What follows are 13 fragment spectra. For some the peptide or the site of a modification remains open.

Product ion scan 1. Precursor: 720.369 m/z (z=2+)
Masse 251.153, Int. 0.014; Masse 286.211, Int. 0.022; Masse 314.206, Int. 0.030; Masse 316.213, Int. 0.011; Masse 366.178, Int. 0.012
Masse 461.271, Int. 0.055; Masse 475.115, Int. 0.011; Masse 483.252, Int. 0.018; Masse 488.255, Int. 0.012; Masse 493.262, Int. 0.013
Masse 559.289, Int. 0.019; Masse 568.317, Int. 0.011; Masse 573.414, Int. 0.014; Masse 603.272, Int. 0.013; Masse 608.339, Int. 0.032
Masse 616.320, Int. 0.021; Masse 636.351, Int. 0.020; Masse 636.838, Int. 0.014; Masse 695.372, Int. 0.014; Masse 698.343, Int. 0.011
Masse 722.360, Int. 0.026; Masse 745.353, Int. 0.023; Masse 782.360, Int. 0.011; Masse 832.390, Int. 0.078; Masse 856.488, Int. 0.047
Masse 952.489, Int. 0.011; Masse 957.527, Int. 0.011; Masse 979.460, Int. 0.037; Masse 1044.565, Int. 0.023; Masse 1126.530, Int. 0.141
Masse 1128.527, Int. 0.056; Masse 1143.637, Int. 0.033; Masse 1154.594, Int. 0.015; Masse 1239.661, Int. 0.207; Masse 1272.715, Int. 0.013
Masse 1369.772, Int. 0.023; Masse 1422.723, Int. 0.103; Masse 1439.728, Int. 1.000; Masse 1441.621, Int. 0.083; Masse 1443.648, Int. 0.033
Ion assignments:
m/z 488.255: y4
m/z 559.289: y5
m/z 616.320: y6
m/z 745.353: y7
m/z 832.390: y8
m/z 979.460: y9
m/z 1126.530: y10
m/z 314.206: b2
m/z 461.271: b3
m/z 608.339: b4
m/z 695.372: b5
m/z 952.489: b8
m/z 286.211: a2
m/z 1439.728: prec
Plausible peptides:
- K[hydroxyisobutyryl]VFFSEGAQANR	highly likely, 90%
Modifications: hydroxyisobutyrylation on K1; Formula: C64H98N18O20; Bond coverage: 7 of 11; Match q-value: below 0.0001; Protein match: Methylcrotonoyl-CoA carboxylase subunit alpha, mitochondrial (Mccc1, Q99MR8); Order not fixed by the main ion series: K1-V2, Q9-R12

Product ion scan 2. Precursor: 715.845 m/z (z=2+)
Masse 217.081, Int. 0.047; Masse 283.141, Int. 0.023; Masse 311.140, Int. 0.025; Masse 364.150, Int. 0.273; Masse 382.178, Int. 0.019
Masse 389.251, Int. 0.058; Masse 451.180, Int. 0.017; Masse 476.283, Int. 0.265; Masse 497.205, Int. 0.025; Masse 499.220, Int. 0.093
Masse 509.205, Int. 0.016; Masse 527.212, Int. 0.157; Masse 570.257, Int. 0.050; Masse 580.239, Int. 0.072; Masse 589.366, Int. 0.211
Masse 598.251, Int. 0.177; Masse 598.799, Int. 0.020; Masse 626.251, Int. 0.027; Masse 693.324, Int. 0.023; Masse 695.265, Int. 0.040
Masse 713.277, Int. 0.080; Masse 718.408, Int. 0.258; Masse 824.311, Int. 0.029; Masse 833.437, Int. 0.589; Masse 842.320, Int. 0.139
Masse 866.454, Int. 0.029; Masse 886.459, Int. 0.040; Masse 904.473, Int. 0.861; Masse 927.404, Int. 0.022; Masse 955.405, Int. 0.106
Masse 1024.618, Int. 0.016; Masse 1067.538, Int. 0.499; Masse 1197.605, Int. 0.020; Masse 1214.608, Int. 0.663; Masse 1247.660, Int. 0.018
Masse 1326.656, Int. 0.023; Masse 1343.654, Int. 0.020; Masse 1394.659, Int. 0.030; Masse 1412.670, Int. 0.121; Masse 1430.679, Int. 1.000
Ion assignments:
m/z 389.251: y2
m/z 476.283: y3
m/z 589.366: y4
m/z 718.408: y5
m/z 833.437: y6
m/z 904.473: y7
m/z 1067.538: y8
m/z 1214.608: y9
m/z 1343.654: y10
m/z 217.081: b2
m/z 364.150: b3
m/z 527.212: b4
m/z 598.251: b5
m/z 713.277: b6
m/z 842.320: b7
m/z 955.405: b8
m/z 886.459: y7-H2O
m/z 598.799: y9-H2O(2+)
m/z 509.205: b4-H2O
m/z 580.239: b5-H2O
m/z 695.265: b6-H2O
m/z 824.311: b7-H2O
m/z 499.220: a4
m/z 570.257: a5
m/z 927.404: a8
m/z 1430.679: prec
m/z 311.140: internal FY
m/z 382.178: internal FYA
m/z 497.205: internal FYAD
Plausible peptides:
- SEFYADEISK[hydroxyisobutyryl]R	highly likely, 90%
Modifications: hydroxyisobutyrylation on K10; Formula: C63H95N15O23; Bond coverage: 9 of 10; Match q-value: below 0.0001; Order not fixed by the main ion series: K10-R11

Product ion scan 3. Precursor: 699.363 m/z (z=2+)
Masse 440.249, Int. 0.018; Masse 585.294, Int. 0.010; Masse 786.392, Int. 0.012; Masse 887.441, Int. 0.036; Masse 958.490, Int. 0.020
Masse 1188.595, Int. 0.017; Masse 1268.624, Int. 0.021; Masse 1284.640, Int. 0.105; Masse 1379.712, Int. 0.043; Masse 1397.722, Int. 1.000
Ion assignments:
m/z 786.392: y5
m/z 887.441: y6
m/z 958.490: y7
m/z 1284.640: y10
m/z 440.249: b4
m/z 585.294: y9-H2O(2+)
m/z 1397.722: prec
Plausible peptides:
- LPQTATC[Carbamidomethyl]K[hydroxyisobutyryl]QHK	less likely, 35%

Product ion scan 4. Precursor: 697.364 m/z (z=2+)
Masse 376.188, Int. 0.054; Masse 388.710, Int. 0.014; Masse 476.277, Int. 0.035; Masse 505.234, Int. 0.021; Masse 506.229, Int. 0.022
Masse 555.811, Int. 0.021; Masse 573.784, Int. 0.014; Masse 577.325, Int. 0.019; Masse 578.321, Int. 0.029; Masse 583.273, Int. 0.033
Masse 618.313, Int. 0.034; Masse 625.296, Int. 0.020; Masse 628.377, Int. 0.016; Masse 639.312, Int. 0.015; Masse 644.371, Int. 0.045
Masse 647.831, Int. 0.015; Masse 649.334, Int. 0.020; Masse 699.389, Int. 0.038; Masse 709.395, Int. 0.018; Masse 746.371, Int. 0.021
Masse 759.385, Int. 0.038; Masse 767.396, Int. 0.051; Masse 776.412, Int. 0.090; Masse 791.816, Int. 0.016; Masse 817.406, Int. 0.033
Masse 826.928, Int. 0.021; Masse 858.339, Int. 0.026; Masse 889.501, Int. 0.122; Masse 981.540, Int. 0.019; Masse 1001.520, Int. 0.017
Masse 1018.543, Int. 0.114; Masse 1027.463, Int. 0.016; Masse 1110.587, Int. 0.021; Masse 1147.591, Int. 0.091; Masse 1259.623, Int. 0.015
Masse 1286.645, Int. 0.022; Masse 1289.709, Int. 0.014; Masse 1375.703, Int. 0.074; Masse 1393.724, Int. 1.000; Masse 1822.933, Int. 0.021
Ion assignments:
m/z 476.277: y3
m/z 577.325: y4
m/z 776.412: y6
m/z 388.710: y6(2+)
m/z 889.501: y7
m/z 1018.543: y8
m/z 1147.591: y9
m/z 647.831: y10(2+)
m/z 376.188: b3
m/z 505.234: b4
m/z 618.313: b5
m/z 746.371: b6
m/z 817.406: b7
m/z 759.385: y6-NH3
m/z 1001.520: y8-NH3
m/z 639.312: y10-NH3(2+)
m/z 1393.724: prec
Plausible peptides:
- VFEELQATDK[hydroxyisobutyryl]K	highly likely, 85%
- VFEELQATDKK[hydroxyisobutyryl]	less likely, 5%
These differ only in where the modification sits.
Modifications: hydroxyisobutyrylation on K10; Formula: C62H100N14O22; Bond coverage: 8 of 10; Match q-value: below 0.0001; Protein match: Nuclear pore complex protein Nup107 (Nup107, Q8BH74); Order not fixed by the main ion series: D9-K11

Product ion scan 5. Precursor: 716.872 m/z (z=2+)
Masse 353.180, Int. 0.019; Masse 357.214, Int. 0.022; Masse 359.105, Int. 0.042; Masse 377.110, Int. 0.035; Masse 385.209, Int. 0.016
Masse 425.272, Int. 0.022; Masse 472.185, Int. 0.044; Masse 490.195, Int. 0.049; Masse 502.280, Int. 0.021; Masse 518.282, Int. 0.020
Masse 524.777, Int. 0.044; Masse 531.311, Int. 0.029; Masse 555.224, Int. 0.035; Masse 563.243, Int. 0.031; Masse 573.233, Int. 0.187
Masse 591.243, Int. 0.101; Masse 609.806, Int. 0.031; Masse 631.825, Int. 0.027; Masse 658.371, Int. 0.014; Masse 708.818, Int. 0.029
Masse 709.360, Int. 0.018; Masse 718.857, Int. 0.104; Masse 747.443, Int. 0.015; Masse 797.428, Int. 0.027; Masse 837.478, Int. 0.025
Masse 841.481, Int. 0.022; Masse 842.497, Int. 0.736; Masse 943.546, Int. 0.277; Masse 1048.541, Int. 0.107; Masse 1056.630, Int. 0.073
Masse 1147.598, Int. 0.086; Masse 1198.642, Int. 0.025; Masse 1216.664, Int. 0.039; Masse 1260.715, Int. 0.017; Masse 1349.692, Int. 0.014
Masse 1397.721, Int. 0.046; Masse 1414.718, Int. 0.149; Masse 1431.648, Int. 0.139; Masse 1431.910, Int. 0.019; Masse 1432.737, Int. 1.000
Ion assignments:
m/z 531.311: y5
m/z 842.497: y7
m/z 943.546: y8
m/z 1056.630: y9
m/z 1216.664: y10
m/z 377.110: b3
m/z 490.195: b4
m/z 591.243: b5
m/z 1198.642: y10-H2O
m/z 359.105: b3-H2O
m/z 472.185: b4-H2O
m/z 573.233: b5-H2O
m/z 1432.737: prec
m/z 385.209: internal LDGV
m/z 425.272: internal PK[hydroxyisobutyryl]L
Plausible peptides:
- ESC[Carbamidomethyl]LTPK[hydroxyisobutyryl]LDGVK	about even, 40%

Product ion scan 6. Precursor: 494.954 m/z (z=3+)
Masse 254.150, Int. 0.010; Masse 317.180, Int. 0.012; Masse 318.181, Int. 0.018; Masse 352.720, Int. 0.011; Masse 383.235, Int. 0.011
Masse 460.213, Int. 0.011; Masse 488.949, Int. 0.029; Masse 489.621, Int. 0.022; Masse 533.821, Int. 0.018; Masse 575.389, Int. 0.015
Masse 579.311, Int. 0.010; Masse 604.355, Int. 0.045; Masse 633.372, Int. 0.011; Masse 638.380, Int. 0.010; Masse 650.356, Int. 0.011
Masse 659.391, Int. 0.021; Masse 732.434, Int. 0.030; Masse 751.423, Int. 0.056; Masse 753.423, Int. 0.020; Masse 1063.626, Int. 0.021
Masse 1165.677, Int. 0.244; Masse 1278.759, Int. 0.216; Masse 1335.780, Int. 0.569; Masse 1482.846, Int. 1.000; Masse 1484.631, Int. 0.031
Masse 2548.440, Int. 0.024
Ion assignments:
m/z 604.355: y5
m/z 751.423: y6
m/z 1165.677: y9
m/z 1278.759: y10
m/z 1335.780: y11
m/z 318.181: b3
m/z 633.372: b5
m/z 317.180: b5(2+)
m/z 732.434: b6
m/z 659.391: y11-H2O(2+)
m/z 488.949: prec-H2O(3+)
m/z 1482.846: prec
Plausible peptides:
- FGLTK[hydroxyisobutyryl]VFFRPGK	highly likely, 85%
Modifications: hydroxyisobutyrylation on K5; Formula: C73H111N17O16; Bond coverage: 6 of 11; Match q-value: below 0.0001; Protein match: Unconventional myosin-VI (Myo6, Q64331); Order not fixed by the main ion series: T4-K5, F8-K12

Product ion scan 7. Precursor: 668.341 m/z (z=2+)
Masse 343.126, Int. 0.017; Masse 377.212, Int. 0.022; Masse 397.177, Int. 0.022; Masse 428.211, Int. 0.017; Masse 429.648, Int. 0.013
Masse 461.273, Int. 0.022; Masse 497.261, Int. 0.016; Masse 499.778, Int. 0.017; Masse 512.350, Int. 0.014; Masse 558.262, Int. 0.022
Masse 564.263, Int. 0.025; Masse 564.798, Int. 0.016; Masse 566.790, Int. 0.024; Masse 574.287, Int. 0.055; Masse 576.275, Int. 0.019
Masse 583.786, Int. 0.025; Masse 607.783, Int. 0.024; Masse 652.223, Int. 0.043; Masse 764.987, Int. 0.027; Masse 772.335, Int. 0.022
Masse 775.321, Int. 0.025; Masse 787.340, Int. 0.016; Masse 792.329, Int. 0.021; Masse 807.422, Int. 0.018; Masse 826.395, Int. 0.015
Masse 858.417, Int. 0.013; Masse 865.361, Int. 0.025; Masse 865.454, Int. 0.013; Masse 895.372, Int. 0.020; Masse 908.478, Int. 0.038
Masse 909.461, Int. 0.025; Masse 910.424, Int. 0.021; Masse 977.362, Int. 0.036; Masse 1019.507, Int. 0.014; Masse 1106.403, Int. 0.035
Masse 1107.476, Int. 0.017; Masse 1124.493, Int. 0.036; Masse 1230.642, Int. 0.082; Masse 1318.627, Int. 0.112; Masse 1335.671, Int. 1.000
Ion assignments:
m/z 377.212: y3
m/z 807.422: y6
m/z 908.478: y7
m/z 428.211: b4
m/z 858.417: b7
m/z 1019.507: y8-H2O
m/z 574.287: y9-H2O(2+)
m/z 1335.671: prec
Plausible peptides:
- IGQETDK[hydroxyisobutyryl]TTTR	about even, 40%

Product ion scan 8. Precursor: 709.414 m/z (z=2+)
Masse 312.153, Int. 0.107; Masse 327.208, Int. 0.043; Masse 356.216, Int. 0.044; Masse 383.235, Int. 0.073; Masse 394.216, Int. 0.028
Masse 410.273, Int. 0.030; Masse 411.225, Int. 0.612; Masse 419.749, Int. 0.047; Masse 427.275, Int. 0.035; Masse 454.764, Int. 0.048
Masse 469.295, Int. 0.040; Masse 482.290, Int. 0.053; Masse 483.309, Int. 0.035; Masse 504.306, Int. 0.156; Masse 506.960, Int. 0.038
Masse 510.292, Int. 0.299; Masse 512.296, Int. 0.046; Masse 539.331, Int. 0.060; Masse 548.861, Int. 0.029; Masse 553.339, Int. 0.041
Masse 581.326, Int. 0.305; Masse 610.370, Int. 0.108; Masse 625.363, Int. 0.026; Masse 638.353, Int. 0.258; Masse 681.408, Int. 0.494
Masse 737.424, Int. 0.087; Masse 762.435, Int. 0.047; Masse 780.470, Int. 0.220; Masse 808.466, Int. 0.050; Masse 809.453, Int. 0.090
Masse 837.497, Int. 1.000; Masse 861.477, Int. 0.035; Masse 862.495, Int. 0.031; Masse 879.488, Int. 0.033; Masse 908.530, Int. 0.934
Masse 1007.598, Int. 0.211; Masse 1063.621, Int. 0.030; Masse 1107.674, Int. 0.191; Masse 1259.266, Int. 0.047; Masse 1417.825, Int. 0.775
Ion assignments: none
Plausible peptides: unassigned

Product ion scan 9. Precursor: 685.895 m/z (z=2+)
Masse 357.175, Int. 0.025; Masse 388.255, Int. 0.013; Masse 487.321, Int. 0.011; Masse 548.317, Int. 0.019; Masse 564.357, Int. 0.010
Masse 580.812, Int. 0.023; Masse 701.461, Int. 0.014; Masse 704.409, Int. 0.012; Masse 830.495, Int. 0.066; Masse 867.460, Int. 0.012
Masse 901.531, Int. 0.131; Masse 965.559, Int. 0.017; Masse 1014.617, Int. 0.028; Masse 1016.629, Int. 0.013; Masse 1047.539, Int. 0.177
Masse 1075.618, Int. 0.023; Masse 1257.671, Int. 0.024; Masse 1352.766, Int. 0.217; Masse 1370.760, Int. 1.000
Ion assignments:
m/z 388.255: y4
m/z 487.321: y5
m/z 830.495: y7
m/z 901.531: y8
m/z 1014.617: y9
m/z 564.357: y10(2+)
m/z 357.175: b3
Plausible peptides:
- QDLLAEK[hydroxyisobutyryl]VLAGK	highly likely, 90%
Modifications: hydroxyisobutyrylation on K7; Formula: C61H107N15O20; Bond coverage: 6 of 11; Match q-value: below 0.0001; Protein match: Guanine nucleotide-binding protein G(s) subunit alpha isoforms XLas (Gnas, Q6R0H7); Order not fixed by the main ion series: Q1-D2, E6-K7, L9-K12

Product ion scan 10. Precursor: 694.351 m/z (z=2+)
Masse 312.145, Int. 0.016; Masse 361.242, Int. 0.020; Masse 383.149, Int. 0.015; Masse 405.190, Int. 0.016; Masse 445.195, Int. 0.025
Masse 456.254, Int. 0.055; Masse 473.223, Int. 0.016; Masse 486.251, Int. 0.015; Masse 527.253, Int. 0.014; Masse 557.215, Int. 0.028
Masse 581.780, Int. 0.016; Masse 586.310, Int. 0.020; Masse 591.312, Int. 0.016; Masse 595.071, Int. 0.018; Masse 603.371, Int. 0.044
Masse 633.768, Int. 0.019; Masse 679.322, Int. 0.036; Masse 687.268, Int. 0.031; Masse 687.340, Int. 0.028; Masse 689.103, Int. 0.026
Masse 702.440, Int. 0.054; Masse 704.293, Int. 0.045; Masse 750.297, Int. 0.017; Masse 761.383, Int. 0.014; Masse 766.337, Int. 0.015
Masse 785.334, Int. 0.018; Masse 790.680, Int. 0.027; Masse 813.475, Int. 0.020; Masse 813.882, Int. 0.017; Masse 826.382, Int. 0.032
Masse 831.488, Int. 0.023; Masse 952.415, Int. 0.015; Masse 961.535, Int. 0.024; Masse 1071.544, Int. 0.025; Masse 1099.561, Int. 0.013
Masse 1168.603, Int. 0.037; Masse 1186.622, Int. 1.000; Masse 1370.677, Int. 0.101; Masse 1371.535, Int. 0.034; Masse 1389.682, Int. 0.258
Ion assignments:
m/z 361.242: y2
m/z 603.371: y4
m/z 702.440: y5
m/z 831.488: y6
m/z 1186.622: y9
m/z 557.215: b5
m/z 785.334: b7
m/z 813.475: y6-H2O
m/z 1071.544: y8-H2O
m/z 1168.603: y9-H2O
Plausible peptides:
- SNPEEEVELK[hydroxyisobutyryl]K	more likely than not, 80%
- SNPEEEVELKK[hydroxyisobutyryl]	less likely, 10%
These differ only in where the modification sits.
Protein match: BAG family molecular chaperone regulator 1 (Bag1, Q60739)

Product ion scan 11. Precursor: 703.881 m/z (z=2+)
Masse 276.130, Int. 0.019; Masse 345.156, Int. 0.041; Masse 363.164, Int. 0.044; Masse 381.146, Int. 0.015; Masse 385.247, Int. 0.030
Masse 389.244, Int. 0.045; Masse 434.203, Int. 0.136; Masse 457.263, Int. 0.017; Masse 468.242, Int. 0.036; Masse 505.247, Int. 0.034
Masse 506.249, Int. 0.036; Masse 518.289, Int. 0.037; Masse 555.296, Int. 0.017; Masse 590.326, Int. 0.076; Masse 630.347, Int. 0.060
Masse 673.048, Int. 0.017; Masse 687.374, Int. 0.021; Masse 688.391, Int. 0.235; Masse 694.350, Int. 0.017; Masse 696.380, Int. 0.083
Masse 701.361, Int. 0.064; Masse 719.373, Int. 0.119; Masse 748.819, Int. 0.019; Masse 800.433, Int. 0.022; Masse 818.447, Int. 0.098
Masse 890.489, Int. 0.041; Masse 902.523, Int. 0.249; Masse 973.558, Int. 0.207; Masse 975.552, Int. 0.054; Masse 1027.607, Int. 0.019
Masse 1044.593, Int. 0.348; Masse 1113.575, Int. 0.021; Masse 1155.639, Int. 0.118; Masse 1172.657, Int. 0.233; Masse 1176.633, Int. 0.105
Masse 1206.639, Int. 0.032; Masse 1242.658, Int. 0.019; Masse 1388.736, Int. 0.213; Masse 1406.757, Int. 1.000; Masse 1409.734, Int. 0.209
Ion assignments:
m/z 389.244: y3
m/z 518.289: y4
m/z 688.391: y6
m/z 902.523: y7
m/z 973.558: y8
m/z 1044.593: y9
m/z 1172.657: y10
m/z 630.347: y11(2+)
m/z 363.164: b3
m/z 434.203: b4
m/z 505.247: b5
m/z 719.373: b6
m/z 818.447: b7
m/z 1155.639: y10-NH3
m/z 345.156: b3-H2O
m/z 701.361: b6-H2O
m/z 800.433: b7-H2O
m/z 1113.575: b10-H2O
m/z 1242.658: b11-H2O
m/z 1406.757: prec
m/z 385.247: internal AK[hydroxyisobutyryl]V
Plausible peptides:
- FSQAAK[hydroxyisobutyryl]VAELEK	highly likely, 90%
Modifications: hydroxyisobutyrylation on K6; Formula: C63H103N15O21; Bond coverage: 9 of 11; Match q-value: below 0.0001; Protein match: Dynactin subunit 2 (Dctn2, Q99KJ8); Order not fixed by the main ion series: L10-K12

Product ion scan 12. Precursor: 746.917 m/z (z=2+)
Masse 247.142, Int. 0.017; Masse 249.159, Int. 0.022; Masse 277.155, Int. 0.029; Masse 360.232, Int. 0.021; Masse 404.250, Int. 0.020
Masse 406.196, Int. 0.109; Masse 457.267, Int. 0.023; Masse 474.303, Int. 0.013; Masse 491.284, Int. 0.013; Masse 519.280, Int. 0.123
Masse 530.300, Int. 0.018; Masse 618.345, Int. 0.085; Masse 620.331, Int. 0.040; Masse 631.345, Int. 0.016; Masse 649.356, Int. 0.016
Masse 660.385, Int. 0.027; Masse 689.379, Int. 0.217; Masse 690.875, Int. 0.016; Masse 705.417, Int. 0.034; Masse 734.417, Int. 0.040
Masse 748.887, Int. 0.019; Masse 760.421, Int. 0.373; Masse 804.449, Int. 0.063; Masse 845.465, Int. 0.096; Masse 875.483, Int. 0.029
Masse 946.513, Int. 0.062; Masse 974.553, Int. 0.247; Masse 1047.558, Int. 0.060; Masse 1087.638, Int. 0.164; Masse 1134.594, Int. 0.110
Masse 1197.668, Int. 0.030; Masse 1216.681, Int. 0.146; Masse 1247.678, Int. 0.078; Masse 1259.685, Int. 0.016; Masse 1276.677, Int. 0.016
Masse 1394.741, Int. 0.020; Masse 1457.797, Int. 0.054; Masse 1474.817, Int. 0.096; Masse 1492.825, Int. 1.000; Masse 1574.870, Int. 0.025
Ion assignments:
m/z 404.250: y4
m/z 618.345: y6
m/z 689.379: y7
m/z 760.421: y8
m/z 1087.638: y10
m/z 1216.681: y11
m/z 277.155: b2
m/z 406.196: b3
m/z 519.280: b4
m/z 804.449: b6
m/z 875.483: b7
m/z 974.553: b8
m/z 1259.685: b11
m/z 249.159: a2
m/z 491.284: a4
m/z 1492.825: prec
m/z 457.267: internal ELK[hydroxyisobutyryl]
m/z 620.331: internal YELK[hydroxyisobutyryl]
Plausible peptides:
- LYELK[hydroxyisobutyryl]AAVDGLSK	highly likely, 90%
Modifications: hydroxyisobutyrylation on K5; Formula: C68H113N15O22; Bond coverage: 9 of 12; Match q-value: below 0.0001; Protein match: Aminoacyl tRNA synthase complex-interacting multifunctional protein 2 (Aimp2, Q8R010); Order not fixed by the main ion series: L1-Y2, G10-L11, S12-K13

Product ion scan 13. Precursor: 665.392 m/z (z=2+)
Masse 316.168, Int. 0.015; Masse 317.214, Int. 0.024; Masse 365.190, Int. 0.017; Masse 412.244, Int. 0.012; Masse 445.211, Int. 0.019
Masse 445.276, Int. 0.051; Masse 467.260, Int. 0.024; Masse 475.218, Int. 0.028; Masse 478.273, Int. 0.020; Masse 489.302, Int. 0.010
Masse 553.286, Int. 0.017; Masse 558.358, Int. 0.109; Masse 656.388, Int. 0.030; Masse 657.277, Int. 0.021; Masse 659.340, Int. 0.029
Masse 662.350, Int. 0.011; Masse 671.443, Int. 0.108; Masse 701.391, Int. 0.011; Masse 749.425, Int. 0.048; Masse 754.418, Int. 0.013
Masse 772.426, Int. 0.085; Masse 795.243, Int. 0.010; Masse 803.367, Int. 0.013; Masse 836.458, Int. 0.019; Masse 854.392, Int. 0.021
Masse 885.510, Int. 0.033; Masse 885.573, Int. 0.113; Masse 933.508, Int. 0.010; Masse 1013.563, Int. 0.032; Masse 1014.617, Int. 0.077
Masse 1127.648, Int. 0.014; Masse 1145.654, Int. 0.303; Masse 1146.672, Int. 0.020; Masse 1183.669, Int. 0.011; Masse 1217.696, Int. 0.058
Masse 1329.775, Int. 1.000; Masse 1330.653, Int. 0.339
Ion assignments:
m/z 317.214: y3
m/z 445.276: y4
m/z 558.358: y5
m/z 671.443: y6
m/z 885.573: y7
m/z 1014.617: y8
m/z 1145.654: y9
m/z 316.168: b3
m/z 445.211: b4
m/z 659.340: b5
m/z 772.426: b6
m/z 885.510: b7
m/z 1013.563: b8
m/z 1183.669: b10
m/z 1127.648: y9-H2O
m/z 754.418: b6-H2O
m/z 656.388: prec-H2O(2+)
m/z 1329.775: prec
m/z 475.218: internal MEK[hydroxyisobutyryl]
Plausible peptides:
- LAMEK[hydroxyisobutyryl]IIQVAK	highly likely, 90%
Modifications: hydroxyisobutyrylation on K5; Formula: C60H108N14O17S; Bond coverage: 8 of 10; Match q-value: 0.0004; Protein match: Methylcrotonoyl-CoA carboxylase subunit alpha, mitochondrial (Mccc1, Q99MR8); Peptide ends: one end was not made by the enzyme; Order not fixed by the main ion series: L1-A2, V9-A10

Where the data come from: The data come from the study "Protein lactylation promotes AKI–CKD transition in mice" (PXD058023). Biological source: Mus musculus. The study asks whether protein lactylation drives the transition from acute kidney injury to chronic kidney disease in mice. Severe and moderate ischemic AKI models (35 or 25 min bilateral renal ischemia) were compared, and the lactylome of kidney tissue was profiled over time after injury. Kidney tissue ground in liquid nitrogen and lysed in 8 M urea with deacetylase inhibitors (NAM, TSA). Proteins reduced with DTT, alkylated with iodoacetamide and digested with trypsin. Lactyl-lysine peptides enriched, analysed by LC-MS/MS on a timsTOF Pro. Digestion was done with trypsin. The instrument in this experiment was timsTOF Pro. Multiply charged fragments may be listed at their singly charged m/z, since the data were charge-deconvoluted.